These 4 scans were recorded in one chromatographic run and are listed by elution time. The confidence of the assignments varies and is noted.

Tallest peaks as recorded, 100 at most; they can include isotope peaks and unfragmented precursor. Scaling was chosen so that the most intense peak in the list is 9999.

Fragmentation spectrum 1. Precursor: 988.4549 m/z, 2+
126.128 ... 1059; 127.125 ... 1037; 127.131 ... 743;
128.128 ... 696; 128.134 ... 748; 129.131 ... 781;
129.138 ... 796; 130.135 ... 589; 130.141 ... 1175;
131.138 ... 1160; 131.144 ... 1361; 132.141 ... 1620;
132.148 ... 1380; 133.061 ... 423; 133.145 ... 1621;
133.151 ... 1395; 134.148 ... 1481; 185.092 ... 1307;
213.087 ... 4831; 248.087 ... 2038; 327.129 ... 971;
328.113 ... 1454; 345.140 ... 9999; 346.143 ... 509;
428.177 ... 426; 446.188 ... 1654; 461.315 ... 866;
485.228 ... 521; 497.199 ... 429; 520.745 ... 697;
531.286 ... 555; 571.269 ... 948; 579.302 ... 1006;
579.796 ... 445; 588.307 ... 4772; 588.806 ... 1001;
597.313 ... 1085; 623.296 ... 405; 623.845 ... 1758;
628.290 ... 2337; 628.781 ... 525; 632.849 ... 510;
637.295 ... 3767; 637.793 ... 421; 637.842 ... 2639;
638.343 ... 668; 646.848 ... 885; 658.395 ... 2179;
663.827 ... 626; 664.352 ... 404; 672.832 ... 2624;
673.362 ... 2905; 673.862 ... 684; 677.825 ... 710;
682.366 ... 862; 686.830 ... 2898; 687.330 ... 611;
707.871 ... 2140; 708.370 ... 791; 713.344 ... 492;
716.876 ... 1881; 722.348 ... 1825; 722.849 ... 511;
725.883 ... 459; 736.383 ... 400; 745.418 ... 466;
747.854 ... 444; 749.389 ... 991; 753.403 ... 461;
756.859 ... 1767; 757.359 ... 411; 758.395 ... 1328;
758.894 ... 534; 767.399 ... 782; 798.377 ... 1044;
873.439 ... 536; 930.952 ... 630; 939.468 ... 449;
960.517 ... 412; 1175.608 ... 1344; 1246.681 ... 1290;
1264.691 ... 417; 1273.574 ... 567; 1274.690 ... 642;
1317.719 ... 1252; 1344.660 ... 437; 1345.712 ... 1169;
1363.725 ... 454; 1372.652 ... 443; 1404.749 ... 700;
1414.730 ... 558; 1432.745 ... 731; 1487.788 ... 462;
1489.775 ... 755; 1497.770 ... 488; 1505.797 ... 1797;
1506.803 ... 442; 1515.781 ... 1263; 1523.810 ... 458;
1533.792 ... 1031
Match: (tmtpro)-RQS(ph)SGSATNVASTPDN
Estimated probability: 0.75
Alternatives: (tmtpro)-RQSS(ph)GSATNVASTPDN (confidence 0.20)
The peaks do not settle the modification site.
Fragment ions, taking the likeliest candidate: 248.087 -> y_2; 345.140 -> y_3; 446.188 -> y_4; 461.315 -> b_1; 1273.574 -> b_9; 637.295 -> b_9(2+); 1372.652 -> b_10; 686.830 -> b_10(2+); 722.348 -> b_11(2+); 327.129 -> y_3-18; 328.113 -> y_3-17; 428.177 -> y_4-18; 658.395 -> b_3-98; 960.517 -> b_7-98; 531.286 -> b_8-98(2+); 571.269 -> b_8-18(2+); 1175.608 -> b_9-98; 588.307 -> b_9-98(2+); 628.290 -> b_9-18(2+); 628.781 -> b_9-17(2+); 637.842 -> b_10-98(2+); 677.825 -> b_10-18(2+); 1345.712 -> b_11-98; 673.362 -> b_11-98(2+); 713.344 -> b_11-18(2+); 1432.745 -> b_12-98; 716.876 -> b_12-98(2+); 756.859 -> b_12-18(2+); 1533.792 -> b_13-98; 767.399 -> b_13-98(2+); 873.439 -> b_15-98(2+); 1344.660 -> a_10; 939.468 -> precursor-98(2+); 185.092 -> internal PD-28; 213.087 -> internal PD; 126.128 -> reporter; 127.125 -> reporter; 127.131 -> reporter; 128.128 -> reporter; 128.134 -> reporter; 129.131 -> reporter; 129.138 -> reporter; 130.135 -> reporter; 130.141 -> reporter; 131.138 -> reporter; 131.144 -> reporter; 132.141 -> reporter; 132.148 -> reporter; 133.145 -> reporter; 133.151 -> reporter; 134.148 -> reporter; 346.143 -> y_3 isotope; 588.806 -> b_9-98(2+) isotope; 637.793 -> b_9(2+) isotope; 638.343 -> b_10-98(2+) isotope; 673.862 -> b_11-98(2+) isotope; 687.330 -> b_10(2+) isotope; 722.849 -> b_11(2+) isotope; 757.359 -> b_12-18(2+) isotope

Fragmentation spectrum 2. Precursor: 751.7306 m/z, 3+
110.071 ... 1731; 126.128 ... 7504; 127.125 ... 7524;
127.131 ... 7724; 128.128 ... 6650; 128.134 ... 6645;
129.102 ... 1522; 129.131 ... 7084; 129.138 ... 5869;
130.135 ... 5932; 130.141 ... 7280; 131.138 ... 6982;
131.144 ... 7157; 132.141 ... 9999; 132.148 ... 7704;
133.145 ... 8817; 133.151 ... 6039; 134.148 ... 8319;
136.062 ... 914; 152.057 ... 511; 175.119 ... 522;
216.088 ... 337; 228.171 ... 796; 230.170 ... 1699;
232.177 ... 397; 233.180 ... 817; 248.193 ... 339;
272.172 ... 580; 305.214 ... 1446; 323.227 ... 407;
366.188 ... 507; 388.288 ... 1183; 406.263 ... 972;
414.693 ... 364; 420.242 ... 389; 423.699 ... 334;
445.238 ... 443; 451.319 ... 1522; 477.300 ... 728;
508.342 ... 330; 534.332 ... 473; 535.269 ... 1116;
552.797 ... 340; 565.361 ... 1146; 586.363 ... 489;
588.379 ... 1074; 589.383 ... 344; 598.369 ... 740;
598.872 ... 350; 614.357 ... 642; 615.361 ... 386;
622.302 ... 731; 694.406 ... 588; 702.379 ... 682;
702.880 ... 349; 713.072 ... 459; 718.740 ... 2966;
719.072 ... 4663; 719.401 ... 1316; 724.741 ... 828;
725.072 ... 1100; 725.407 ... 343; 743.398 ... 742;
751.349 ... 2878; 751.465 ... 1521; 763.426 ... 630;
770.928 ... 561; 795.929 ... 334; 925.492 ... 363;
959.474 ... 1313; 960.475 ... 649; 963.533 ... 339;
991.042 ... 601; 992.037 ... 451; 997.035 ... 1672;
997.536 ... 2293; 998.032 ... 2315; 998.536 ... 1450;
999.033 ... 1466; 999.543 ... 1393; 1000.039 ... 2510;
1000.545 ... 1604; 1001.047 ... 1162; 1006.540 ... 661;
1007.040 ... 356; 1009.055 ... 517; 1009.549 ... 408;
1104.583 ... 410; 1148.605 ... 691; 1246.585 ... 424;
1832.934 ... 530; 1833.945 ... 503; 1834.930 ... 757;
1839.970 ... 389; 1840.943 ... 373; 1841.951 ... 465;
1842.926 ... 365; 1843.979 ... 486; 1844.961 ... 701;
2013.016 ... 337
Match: (tmtpro)-TAHETDK(tmtpro)S(ph)EGGK(tmtpro) via the M+1 peak
Estimated probability: 0.99
Fragment ions: 451.319 -> y_1; 508.342 -> y_2; 565.361 -> y_3; 694.406 -> y_4; 406.263 -> b_1; 477.300 -> b_2; 614.357 -> b_3; 743.398 -> b_4; 959.474 -> b_6; 763.426 -> y_5-98; 598.369 -> y_6-98(2+); 770.928 -> y_9-98(2+); 586.363 -> a_3; 718.740 -> precursor-98(3+); 110.071 -> H immonium; 305.214 -> cleaved tag; 126.128 -> reporter; 127.125 -> reporter; 127.131 -> reporter; 128.128 -> reporter; 128.134 -> reporter; 129.131 -> reporter; 129.138 -> reporter; 130.135 -> reporter; 130.141 -> reporter; 131.138 -> reporter; 131.144 -> reporter; 132.141 -> reporter; 132.148 -> reporter; 133.145 -> reporter; 133.151 -> reporter; 134.148 -> reporter; 598.872 -> y_6-98(2+) isotope; 615.361 -> b_3 isotope; 719.072 -> precursor-98(3+) isotope; 719.401 -> precursor-98(3+) 2nd isotope; 960.475 -> b_6 isotope

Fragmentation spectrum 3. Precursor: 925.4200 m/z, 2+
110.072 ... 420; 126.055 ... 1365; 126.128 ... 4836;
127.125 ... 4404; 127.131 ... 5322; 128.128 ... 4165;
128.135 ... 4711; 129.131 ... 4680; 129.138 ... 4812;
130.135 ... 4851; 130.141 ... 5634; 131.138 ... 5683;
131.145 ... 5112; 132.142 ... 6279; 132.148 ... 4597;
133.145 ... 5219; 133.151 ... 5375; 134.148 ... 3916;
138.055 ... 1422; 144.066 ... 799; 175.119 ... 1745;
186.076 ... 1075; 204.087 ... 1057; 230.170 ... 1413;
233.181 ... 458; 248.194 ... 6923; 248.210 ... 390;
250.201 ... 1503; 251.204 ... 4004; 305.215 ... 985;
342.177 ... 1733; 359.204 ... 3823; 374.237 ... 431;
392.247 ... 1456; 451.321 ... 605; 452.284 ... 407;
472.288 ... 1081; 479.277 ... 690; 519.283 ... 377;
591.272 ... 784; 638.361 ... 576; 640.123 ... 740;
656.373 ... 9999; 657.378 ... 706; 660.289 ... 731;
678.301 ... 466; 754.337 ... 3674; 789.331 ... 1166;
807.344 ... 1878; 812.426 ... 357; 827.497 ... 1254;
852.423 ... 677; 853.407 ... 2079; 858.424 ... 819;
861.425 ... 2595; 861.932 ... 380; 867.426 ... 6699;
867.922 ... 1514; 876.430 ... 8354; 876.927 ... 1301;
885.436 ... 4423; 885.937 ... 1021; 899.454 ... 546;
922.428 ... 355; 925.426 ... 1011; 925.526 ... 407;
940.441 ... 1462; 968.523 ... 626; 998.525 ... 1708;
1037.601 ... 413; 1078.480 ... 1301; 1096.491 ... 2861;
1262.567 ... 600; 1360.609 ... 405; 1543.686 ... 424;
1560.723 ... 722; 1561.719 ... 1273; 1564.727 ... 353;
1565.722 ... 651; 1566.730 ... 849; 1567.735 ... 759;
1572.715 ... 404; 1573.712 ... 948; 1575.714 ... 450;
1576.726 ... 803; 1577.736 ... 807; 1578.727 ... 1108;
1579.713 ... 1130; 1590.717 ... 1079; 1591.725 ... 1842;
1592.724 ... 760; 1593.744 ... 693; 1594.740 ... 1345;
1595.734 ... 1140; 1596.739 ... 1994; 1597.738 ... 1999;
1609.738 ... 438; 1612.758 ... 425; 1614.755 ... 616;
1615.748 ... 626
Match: (tmtpro)-SSC(cam)DVSSS(ph)PSLPSR
Estimated probability: 0.98
Fragment ions: 175.119 -> y_1; 359.204 -> y_3; 472.288 -> y_4; 656.373 -> y_6; 1096.491 -> y_10; 392.247 -> b_1; 479.277 -> b_2; 754.337 -> b_4; 853.407 -> b_5; 940.441 -> b_6; 342.177 -> y_3-17; 638.361 -> y_6-18; 812.426 -> y_8-98; 899.454 -> y_9-98; 998.525 -> y_10-98; 1078.480 -> y_10-18; 1360.609 -> y_13-98; 922.428 -> b_6-18; 876.430 -> precursor-98(2+); 925.426 -> precursor(2+); 305.215 -> cleaved tag; 126.128 -> reporter; 127.125 -> reporter; 127.131 -> reporter; 128.128 -> reporter; 128.135 -> reporter; 129.131 -> reporter; 129.138 -> reporter; 130.135 -> reporter; 130.141 -> reporter; 131.138 -> reporter; 131.145 -> reporter; 132.142 -> reporter; 132.148 -> reporter; 133.145 -> reporter; 133.151 -> reporter; 134.148 -> reporter; 657.378 -> y_6 isotope; 876.927 -> precursor-98(2+) isotope

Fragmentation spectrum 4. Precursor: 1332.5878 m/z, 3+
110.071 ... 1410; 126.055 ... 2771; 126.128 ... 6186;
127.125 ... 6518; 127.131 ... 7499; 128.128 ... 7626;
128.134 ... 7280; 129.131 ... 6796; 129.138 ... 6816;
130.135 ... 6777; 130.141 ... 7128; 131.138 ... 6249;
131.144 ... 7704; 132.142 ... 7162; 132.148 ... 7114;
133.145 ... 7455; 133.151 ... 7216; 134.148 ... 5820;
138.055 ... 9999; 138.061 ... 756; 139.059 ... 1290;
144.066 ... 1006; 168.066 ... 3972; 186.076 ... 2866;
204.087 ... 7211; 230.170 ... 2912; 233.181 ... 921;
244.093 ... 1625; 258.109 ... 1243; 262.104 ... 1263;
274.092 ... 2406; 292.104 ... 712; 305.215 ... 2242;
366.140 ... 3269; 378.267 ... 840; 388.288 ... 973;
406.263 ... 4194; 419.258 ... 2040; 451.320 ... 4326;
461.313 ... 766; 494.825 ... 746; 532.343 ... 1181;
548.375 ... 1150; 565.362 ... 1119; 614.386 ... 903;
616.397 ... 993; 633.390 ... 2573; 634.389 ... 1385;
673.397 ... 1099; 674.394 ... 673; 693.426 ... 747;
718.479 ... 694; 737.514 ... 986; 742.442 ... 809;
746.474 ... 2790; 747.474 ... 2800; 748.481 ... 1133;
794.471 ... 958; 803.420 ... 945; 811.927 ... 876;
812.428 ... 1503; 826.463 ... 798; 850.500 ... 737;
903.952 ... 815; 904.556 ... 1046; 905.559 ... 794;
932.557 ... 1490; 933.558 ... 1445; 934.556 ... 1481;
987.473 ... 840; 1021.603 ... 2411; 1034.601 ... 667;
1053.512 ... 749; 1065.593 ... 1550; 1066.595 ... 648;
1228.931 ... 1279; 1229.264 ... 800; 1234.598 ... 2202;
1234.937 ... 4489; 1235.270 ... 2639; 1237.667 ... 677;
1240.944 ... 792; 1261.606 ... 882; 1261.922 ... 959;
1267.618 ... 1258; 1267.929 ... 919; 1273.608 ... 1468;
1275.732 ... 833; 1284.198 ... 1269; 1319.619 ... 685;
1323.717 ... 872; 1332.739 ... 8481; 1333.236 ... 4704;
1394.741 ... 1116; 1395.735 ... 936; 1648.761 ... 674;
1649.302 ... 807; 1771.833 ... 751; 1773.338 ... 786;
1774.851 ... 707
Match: (tmtpro)-TPLSFTNPLHS(ph)DDS(ph)DS(ph)DERNSDGAVTQNK(tmtpro)
Estimated probability: 0.70
Alternatives: (tmtpro)-TPLSFTNPLHS(ph)DDS(ph)DSDERNS(ph)DGAVTQNK(tmtpro) (confidence 0.10)
The peaks do not settle the modification site.
Fragment ions, taking the likeliest candidate: 451.320 -> y_1; 565.362 -> y_2; 693.426 -> y_3; 794.471 -> y_4; 1021.603 -> y_7; 811.927 -> y_12(2+); 406.263 -> b_1; 616.397 -> b_3; 850.500 -> b_5; 1065.593 -> b_7; 1275.732 -> b_9; 803.420 -> y_12-17(2+); 903.952 -> y_14-98(2+); 378.267 -> a_1; 110.071 -> H immonium; 305.215 -> cleaved tag; 126.128 -> reporter; 127.125 -> reporter; 127.131 -> reporter; 128.128 -> reporter; 128.134 -> reporter; 129.131 -> reporter; 129.138 -> reporter; 130.135 -> reporter; 130.141 -> reporter; 131.138 -> reporter; 131.144 -> reporter; 132.142 -> reporter; 132.148 -> reporter; 133.145 -> reporter; 133.151 -> reporter; 134.148 -> reporter; 812.428 -> y_12(2+) isotope; 1066.595 -> b_7 isotope

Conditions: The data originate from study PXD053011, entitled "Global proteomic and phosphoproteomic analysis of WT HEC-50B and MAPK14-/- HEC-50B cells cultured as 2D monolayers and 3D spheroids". The biological material was derived from Homo sapiens. CSK lysis, reduction/alkylation, LysC/trypsin digestion, TMTpro 16plex labelling, pooling, high pH reversed-phase fractionation, Fe-NTA phosphopeptide enrichment; nanoLC on Aurora C18, 100 min gradient, Orbitrap Exploris 480 turboTMTpro, HCD. Sample details: strain: HEC-50B; material: cells; time: 12 days culture; extract: phosphopeptides (Fe-NTA enrichment); mixed conditions: wild type and MAPK14 knockout, 2D monolayer and 3D spheroid; fraction: 4. The proteins had been digested by trypsin. For these measurements the instrument was Orbitrap Exploris 480 and fragmentation was done by HCD.